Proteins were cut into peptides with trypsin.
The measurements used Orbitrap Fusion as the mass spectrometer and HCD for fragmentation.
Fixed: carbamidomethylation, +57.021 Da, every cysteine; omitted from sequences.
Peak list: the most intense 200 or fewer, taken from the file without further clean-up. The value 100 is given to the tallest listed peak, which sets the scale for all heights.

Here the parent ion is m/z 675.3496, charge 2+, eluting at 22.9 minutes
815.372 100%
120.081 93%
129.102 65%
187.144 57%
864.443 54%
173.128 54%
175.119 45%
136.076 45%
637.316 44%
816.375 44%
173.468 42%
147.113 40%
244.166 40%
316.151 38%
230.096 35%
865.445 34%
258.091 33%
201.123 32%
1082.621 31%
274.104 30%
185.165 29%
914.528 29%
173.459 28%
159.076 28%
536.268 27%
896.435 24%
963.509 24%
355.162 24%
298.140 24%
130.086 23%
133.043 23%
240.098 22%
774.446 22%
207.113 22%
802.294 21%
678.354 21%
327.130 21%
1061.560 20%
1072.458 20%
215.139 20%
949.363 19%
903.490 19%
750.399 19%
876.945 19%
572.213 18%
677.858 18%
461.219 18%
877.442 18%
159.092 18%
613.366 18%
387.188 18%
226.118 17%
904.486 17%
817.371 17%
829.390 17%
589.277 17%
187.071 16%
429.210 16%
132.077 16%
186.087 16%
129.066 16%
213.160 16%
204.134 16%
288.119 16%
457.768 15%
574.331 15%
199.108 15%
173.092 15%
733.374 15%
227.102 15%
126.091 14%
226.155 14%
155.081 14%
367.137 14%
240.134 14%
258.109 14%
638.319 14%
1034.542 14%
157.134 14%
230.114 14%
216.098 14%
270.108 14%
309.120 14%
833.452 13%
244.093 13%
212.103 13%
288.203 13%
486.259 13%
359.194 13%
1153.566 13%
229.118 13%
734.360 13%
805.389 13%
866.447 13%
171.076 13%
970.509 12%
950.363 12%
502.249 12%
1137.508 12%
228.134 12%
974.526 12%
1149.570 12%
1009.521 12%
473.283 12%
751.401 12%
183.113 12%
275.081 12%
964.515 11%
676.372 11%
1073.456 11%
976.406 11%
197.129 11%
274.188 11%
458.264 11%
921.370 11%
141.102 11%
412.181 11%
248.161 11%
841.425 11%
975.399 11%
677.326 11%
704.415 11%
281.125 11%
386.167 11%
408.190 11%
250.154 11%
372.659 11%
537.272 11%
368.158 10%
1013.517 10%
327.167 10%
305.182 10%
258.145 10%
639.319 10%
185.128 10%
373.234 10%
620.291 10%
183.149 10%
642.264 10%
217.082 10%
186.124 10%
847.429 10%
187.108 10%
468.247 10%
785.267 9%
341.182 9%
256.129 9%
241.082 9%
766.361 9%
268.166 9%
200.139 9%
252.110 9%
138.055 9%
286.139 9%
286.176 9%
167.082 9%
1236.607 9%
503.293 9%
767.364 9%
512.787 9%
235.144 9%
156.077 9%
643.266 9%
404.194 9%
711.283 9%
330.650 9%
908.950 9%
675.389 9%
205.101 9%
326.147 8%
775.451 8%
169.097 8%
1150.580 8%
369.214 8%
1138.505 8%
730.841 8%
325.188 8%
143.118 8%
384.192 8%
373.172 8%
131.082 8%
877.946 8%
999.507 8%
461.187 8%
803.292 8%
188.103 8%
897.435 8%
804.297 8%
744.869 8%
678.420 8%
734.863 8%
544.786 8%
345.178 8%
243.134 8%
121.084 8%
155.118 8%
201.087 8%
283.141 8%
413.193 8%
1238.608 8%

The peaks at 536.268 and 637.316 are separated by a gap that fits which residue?
Difference 101.048, in line with threonine (T) (residue mass 101.048).

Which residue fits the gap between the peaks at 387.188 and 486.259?
The step is 99.071; valine (V) has residue mass 99.068 and matches it.

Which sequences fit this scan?
- LSDAVNLTGGTSSK, 99%

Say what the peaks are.
147.113: y1
536.268: y6
637.316: y7
750.399: y8
864.443: y9
963.509: y10
1034.542: y11
1149.570: y12
1236.607: y13
201.123: b2
316.151: b3
387.188: b4
486.259: b5
129.102: y1-H2O
130.086: y1-NH3
620.291: y7-NH3
733.374: y8-NH3
183.113: b2-H2O
298.140: b3-H2O
468.247: b5-H2O
173.128: a2
359.194: a4
458.264: a5
216.098: internal TGG
274.104: internal SDA
286.139: internal DAV
373.172: internal SDAV
537.272: y6+i
638.319: y7+i
639.319: y7+2i
751.401: y8+i
865.445: y9+i
866.447: y9+2i
964.515: y10+i
1150.580: y12+i
Probably mixed in: FQHNDCFPCPEQGCPK (3+, m/z 674.28): y2 244.166, y3 404.194, b3 413.193, y4 461.219, y5 589.277, b5 642.264, b6 802.294, y7 815.372, b7 949.363, y8 975.399, y9 1072.458